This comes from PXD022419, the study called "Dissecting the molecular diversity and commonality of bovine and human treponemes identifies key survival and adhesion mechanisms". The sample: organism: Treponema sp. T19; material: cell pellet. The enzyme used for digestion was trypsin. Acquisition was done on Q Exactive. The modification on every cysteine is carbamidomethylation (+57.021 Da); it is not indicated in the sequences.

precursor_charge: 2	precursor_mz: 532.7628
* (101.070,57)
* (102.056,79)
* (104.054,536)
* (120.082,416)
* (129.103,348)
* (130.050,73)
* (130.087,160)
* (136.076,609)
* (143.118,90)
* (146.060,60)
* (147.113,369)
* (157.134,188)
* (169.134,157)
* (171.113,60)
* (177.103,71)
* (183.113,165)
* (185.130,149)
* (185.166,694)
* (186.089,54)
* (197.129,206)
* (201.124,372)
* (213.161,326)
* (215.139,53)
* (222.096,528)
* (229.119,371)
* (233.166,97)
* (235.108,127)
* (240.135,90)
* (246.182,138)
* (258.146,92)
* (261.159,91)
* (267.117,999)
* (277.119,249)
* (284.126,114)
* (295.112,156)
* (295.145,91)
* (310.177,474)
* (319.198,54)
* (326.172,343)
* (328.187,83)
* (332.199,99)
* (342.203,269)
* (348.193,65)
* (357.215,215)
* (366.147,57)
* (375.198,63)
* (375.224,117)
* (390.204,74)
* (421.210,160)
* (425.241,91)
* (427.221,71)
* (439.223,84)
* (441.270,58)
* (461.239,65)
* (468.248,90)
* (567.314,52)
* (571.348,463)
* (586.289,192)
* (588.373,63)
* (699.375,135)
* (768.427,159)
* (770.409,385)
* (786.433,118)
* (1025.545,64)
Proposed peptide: MYALFEYK (prob. 0.99)
Mods: none
Formula: C52H73N9O13S
Mass error: +5.8 ppm
Backbone bonds with an ion: 6 of 7
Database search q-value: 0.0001
Stretches of unproven order: M1-Y2
Labelled peaks: 147.113: y1, 310.177: y2, 439.223: y3, 586.289: y4, 699.375: y5, 770.409: y6, 295.112: b2, 366.147: b3, 129.103: y1-H2O, 130.087: y1-NH3, 421.210: y3-H2O, 267.117: a2, 332.199: internal ALF, 348.193: internal YAL, 390.204: internal LFE, 461.239: internal ALFE, 102.056: imm E, 104.054: imm M, 120.082: imm F, 136.076: imm Y
Probably co-isolated: LVEVISGINTPVEVK (3+), giving 213.161: b2, 246.182: y2, 342.203: b3, 375.224: y3, 441.270: b4, 571.348: y5, 786.433: y7